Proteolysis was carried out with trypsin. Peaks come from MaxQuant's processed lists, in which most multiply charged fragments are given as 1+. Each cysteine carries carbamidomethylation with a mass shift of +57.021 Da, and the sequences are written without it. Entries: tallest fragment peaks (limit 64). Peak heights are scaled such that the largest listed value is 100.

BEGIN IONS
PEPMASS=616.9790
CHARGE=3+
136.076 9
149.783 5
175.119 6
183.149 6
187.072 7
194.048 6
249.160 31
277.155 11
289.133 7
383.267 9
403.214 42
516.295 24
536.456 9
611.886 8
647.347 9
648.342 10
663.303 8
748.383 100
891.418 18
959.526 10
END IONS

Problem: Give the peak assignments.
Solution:
y1 175.119
y3 403.214
y4 516.295
y5 647.347
y6 748.383
b2 277.155
b6 663.303
b8 891.418
y2-NH3 289.133
a2 249.160
int(GE) 187.072
Imm-Y 136.076

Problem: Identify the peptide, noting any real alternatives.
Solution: LYEAGELDPLTMLPMR
Confidence: 0.99

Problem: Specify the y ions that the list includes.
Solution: y1, y3, y4, y5 and y6.

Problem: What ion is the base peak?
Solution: m/z 748.383 = y6; the last 6 residues (TMLPMR), charge 1+.

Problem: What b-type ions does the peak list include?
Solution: b2, b6 and b8.